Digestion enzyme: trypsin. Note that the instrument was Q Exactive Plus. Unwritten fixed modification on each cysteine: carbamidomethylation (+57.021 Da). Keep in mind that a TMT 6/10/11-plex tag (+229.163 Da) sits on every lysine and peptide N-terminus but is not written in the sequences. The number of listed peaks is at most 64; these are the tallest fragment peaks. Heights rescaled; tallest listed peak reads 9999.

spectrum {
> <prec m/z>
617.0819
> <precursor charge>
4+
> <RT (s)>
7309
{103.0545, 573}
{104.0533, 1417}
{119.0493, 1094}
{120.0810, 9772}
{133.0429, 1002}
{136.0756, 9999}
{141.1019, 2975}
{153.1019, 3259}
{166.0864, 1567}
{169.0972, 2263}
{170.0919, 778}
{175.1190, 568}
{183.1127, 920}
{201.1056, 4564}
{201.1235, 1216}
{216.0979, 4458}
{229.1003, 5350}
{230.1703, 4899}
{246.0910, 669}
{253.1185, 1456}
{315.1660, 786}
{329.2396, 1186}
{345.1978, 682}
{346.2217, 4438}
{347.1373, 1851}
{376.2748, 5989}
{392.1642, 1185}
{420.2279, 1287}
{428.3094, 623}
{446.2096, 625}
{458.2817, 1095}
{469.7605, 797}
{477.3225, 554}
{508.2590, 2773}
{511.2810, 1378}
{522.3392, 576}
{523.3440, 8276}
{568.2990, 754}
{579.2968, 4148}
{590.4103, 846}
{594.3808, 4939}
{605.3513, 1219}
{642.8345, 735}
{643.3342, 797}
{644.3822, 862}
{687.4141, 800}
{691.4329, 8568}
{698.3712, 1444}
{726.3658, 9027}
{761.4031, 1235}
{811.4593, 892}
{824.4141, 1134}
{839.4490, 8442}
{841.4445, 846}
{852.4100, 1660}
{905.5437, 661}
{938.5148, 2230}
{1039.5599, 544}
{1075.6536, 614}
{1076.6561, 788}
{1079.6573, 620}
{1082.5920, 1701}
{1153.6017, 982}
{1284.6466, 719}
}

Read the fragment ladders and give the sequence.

Taking the precursor at m/z 617.0819 with its charge of 4+, we get a neutral mass of 2464.298 Da.

y ions, from the C-terminus, starting at water plus a proton (19.018):
y1 376.2748: +357.2570 = K(+229.16)
y2 523.3440: +147.0692 = F
y3 594.3808: +71.0368 = A
y4 691.4329: +97.0521 = P
y 1082.5920: +391.1591 = residues left unassigned
The whole peptide (MH+) lies 1382.71 above the last y ion, matching residues left unassigned

b series | from N-terminus | start H+ (1.007):
b2 508.2590: +507.2517 = a gap that could be D + Y, or M + M(+15.99), after taking off the terminal +229.16
b3 579.2968: +71.0378 = A
b4 726.3658: +147.0690 = F
b5 839.4490: +113.0832 = L/I
b6 938.5148: +99.0658 = V
b7 1039.5599: +101.0451 = T
b8 1153.6017: +114.0418 = N
b9 1284.6466: +131.0449 = M

Across the two ladders, b 1284.6466 to the complement of y 1082.5920: 99.07 = V

Result: [507.2517 Da]AFLVTNMV[391.1591 Da]PAFK, incomplete where a mass is shown. L is written for L/I.

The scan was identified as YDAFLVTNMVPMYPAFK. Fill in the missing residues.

- [+229.1629]-YD: calculated 507.253, observed 507.2517
- PMY: calculated 391.157, observed 391.1591
Calculated mass 2464.294 Da; observed 2464.298 Da.

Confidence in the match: 0.99
Annotation: 136.0756 is Y immonium, 120.0810 is F immonium, 726.3658 is b4, 691.4329 is y4, 839.4490 is b5, 523.3440 is y2, 376.2748 is y1, 229.1003 is PM internal, 594.3808 is y3, 230.1703 is cleaved tag, 201.1056 is PM-CO internal, 216.0979 is TN internal, 346.2217 is y4++, 579.2968 is b3, 141.1019 is PA-CO internal, 508.2590 is b2, 169.0972 is PA internal, 938.5148 is b6, 347.1373 is TNM internal, 1082.5920 is y7, 698.3712 is a4, 104.0533 is M immonium, 201.1235 is VT internal, 392.1642 is PMY internal, 1153.6017 is b8, 183.1127 is VT-H2O internal, 811.4593 is a5, 315.1660 is VTN internal, 1284.6466 is b9, 246.0910 is NM internal, 446.2096 is VTNM internal, 1039.5599 is b7